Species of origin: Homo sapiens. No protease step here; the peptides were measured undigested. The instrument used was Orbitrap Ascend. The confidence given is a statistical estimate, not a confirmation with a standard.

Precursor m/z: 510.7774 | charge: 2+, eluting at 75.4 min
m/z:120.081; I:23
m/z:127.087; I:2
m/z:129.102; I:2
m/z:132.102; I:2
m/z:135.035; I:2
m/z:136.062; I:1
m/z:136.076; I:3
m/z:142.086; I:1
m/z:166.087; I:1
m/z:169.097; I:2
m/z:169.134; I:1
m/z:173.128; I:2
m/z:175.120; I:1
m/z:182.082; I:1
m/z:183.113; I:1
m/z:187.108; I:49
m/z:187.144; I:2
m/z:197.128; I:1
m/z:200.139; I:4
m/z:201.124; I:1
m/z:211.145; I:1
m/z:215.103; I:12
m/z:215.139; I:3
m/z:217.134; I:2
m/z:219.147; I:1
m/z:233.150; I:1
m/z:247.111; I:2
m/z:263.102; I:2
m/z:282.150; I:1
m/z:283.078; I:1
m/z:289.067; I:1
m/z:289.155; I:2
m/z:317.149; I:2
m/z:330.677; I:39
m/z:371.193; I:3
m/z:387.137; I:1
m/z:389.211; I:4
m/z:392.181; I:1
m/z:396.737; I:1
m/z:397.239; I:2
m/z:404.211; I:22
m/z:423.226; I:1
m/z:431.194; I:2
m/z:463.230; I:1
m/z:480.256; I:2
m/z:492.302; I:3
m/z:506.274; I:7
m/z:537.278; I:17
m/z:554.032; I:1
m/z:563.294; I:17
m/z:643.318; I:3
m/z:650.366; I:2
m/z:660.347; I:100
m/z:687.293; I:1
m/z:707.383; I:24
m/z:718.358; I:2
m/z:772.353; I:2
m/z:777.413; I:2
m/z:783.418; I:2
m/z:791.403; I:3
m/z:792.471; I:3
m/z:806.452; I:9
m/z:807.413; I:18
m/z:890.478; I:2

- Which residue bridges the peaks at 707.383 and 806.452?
  Observed 99.069, residue mass 99.068, matched to valine (V).

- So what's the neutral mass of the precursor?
  With 1.00728 as the proton mass, (m/z − 1.00728) × 2 = 1019.540 Da.

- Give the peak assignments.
  120.08 -> immonium F, 166.09 -> y1, 187.11 -> a2, 215.10 -> b2, 371.19 -> b4, 463.23 -> y4-NH3, 480.26 -> y4, 537.28 -> y5, 650.37 -> y6, 707.38 -> y7, 806.45 -> y8

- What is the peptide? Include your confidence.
  DVVGIGGTRF (0.99)
Probable second peptide in the scan: DVFPGPSFR/2 at m/z 511.26, with 175.12 -> y1, 506.27 -> y4, 563.29 -> y5, 660.35 -> y6, 807.41 -> y7